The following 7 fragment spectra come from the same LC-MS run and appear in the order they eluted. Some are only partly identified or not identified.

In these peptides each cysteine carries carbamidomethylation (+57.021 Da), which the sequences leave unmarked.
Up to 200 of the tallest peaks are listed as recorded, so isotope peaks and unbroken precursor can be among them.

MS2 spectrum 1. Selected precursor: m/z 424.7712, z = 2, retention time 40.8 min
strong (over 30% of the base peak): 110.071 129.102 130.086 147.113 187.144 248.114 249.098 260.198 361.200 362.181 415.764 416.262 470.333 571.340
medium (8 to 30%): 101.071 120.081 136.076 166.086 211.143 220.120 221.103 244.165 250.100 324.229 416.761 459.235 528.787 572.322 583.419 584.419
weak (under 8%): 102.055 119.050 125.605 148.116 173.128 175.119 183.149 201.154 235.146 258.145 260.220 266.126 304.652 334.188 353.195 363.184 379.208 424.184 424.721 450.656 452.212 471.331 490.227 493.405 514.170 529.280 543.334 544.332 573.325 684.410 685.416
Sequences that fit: {"QHLPLIK": "possible, 45%"}
Assigned peaks: a1 (101.07) | imm H (110.07) | y1-H2O (129.10) | y1-NH3 (130.09) | y1 (147.11) | y1 isotope (148.12) | int(LP-CO) (183.15) | int(LP) (211.14) | b2-H2O (248.11) | b2-NH3 (249.10) | b2-NH3 isotope (250.10) | y2 (260.20) | b2 (266.13) | int(LPL) (324.23) | b3-H2O (361.20) | b3-NH3 (362.18) | b3-NH3 isotope (363.18) | b3 (379.21) | prec-H2O 2+ (415.76) | prec-NH3 2+ (416.26) | prec-NH3 2+ isotope (416.76) | b4-NH3 (459.24) | y4 (470.33) | b5-H2O (571.34) | b5-NH3 (572.32) | b5-NH3 isotope (573.33) | y5 (583.42) | y5 isotope (584.42) | b6-H2O (684.41)

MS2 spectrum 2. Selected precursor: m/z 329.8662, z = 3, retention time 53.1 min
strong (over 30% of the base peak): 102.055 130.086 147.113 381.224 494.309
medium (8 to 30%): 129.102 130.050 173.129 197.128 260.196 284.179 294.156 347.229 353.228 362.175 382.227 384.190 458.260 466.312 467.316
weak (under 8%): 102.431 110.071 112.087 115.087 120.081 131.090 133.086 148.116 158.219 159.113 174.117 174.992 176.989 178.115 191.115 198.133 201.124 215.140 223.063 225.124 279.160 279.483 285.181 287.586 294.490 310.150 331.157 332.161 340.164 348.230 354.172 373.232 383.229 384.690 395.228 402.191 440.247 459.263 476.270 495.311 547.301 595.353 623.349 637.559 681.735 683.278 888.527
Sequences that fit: {"ELRLESIK": "probable, 90%"}
Monoisotopic mass: 986.5760 Da | Cleavages seen: 5 of 7
Assigned peaks: a1 (102.06) | imm R-NH3 (112.09) | y1-H2O (129.10) | y1-NH3 (130.09) | y1-NH3 isotope (131.09) | y1 (147.11) | y1 isotope (148.12) | int(SI-CO) (173.13) | y3 2+ (174.12) | b3-H2O 2+ (191.12) | int(SI) (201.12) | a2 (215.14) | b2-H2O (225.12) | y2 (260.20) | y3 (347.23) | y3 isotope (348.23) | y6 2+ (373.23) | b3-H2O (381.22) | b3-H2O isotope (382.23) | b3-H2O 2nd isotope (383.23) | y4-H2O (458.26) | y4-H2O isotope (459.26) | y4 (476.27) | b4-H2O (494.31) | b4-H2O isotope (495.31) | b5-H2O (623.35)

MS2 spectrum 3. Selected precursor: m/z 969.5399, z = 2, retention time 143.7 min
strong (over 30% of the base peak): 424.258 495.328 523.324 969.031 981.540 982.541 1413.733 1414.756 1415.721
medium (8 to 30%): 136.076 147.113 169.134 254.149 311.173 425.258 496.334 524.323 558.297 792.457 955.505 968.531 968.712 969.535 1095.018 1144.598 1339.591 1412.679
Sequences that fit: no peptide assigned

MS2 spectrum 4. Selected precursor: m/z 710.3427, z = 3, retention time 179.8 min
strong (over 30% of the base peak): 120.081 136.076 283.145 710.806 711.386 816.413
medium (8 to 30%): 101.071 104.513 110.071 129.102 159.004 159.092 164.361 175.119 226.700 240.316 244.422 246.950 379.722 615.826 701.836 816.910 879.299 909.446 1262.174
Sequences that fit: no confident match

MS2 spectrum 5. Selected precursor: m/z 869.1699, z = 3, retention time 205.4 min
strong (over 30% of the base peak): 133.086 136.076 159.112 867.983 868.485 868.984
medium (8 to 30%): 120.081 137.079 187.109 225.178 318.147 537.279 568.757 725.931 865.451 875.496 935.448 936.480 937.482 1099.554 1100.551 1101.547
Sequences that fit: not identified

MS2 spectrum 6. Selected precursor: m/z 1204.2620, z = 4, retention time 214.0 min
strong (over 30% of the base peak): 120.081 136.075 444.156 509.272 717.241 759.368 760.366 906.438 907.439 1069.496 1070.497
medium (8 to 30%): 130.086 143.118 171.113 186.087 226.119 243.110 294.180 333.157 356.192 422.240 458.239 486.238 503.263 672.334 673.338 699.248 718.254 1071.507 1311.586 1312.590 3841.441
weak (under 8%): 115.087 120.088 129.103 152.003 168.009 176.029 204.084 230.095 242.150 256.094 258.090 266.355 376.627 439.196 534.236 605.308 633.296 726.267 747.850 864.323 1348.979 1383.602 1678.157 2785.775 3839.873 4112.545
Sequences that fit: unidentified

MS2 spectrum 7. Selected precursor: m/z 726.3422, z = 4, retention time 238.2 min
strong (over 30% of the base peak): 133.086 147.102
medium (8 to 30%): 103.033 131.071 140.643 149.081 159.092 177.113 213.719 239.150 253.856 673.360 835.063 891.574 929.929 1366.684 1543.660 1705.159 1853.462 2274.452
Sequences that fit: no reliable match

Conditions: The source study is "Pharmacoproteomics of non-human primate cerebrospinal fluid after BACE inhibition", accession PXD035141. Taxon: Macaca mulatta. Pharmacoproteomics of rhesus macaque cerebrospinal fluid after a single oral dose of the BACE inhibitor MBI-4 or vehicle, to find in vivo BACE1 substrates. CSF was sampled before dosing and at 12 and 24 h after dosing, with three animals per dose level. Experimental condition: material: cerebrospinal fluid. Proteins were proteolysed with trypsin. Acquired on Q Exactive with HCD.